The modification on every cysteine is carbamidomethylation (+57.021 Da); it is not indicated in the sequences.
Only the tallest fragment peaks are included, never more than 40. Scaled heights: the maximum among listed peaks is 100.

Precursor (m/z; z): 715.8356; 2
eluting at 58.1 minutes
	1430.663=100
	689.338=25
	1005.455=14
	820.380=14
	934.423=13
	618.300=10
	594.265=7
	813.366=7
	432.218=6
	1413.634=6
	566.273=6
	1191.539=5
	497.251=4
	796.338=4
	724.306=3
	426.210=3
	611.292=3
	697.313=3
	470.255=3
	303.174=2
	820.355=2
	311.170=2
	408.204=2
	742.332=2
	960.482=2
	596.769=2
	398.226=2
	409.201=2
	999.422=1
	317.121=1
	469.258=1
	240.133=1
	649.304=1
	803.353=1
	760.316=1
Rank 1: [Gln->pyro-Glu]-QKWANMAWEQR (99%)
Modifications: cyclisation to pyroglutamate on the N-terminus | Elemental formula: C64H91N19O17S | Monoisotopic mass: 1429.6561 Da | Share of listed intensity explained: 87% | Taxon: Flavobacterium johnsoniae | Observed mass: 1429.657 Da | Residues the ladder does not order: Q1-K2, Q10-R11
Fragment ions:
	1430.663=100 prec
	689.338=25 y5
	1005.455=14 y8
	820.380=14 y6
	934.423=13 y7
	618.300=10 y4
	594.265=7 b5-NH3
	813.366=7 b7
	432.218=6 y3
	1413.634=6 ?
	566.273=6 ?
	1191.539=5 y9
	497.251=4 b4
	796.338=4 b7-NH3
	724.306=3 ?
	426.210=3 b3
	611.292=3 b5
	697.313=3 ?
	470.255=3 ?
	303.174=2 y2
	820.355=2 ?
	311.170=2 ?
	408.204=2 b3-H2O
	742.332=2 b6
	960.482=2 ?
	596.769=2 ?
	398.226=2 a3
	409.201=2 ?
	999.422=1 ?
	317.121=1 ?
	469.258=1 a4
	240.133=1 b2
	649.304=1 ?
	803.353=1 y6-NH3
	760.316=1 ?

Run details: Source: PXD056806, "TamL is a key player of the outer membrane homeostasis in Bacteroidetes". The sample under study is from Flavobacterium johnsoniae. The sample: medium: CYE medium. Cleaved with trypsin. Instrument used: timsTOF Pro.